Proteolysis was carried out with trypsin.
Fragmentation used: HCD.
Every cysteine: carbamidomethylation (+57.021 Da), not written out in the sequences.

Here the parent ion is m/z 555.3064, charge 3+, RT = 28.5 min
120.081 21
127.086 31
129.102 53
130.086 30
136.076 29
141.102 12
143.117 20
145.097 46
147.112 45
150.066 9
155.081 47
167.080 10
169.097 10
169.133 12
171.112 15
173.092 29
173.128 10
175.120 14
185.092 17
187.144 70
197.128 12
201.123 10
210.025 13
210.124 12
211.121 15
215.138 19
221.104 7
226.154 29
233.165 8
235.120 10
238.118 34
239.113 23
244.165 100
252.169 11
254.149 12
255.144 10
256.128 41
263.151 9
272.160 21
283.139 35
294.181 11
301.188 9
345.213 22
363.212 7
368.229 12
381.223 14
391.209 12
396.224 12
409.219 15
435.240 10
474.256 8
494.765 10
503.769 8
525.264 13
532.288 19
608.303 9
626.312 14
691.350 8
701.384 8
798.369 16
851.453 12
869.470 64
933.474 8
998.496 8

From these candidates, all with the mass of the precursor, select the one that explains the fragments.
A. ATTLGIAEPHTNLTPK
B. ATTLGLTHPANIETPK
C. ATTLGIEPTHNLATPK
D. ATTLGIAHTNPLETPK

B.

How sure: 99%
Peak labels: 129.102 (y(1)-18) | 130.086 (y(1)-17) | 145.097 (a(2)) | 147.112 (y(1)) | 155.081 (b(2)-18) | 173.092 (b(2)) | 226.154 (y(2)-18) | 244.165 (y(2)) | 254.149 (internal-TLG-18) | 256.128 (b(3)-18) | 272.160 (internal-TLG) | 283.139 (internal-PAN) | 345.213 (y(3)) | 396.224 (internal-PANI) | 409.219 (internal-GLTH) | 435.240 (y(8)^2) | 474.256 (y(4)) | 494.765 (y(9)-18^2) | 503.769 (y(9)^2) | 525.264 (internal-PANIE) | 626.312 (internal-PANIET) | 701.384 (y(6)) | 869.470 (y(8))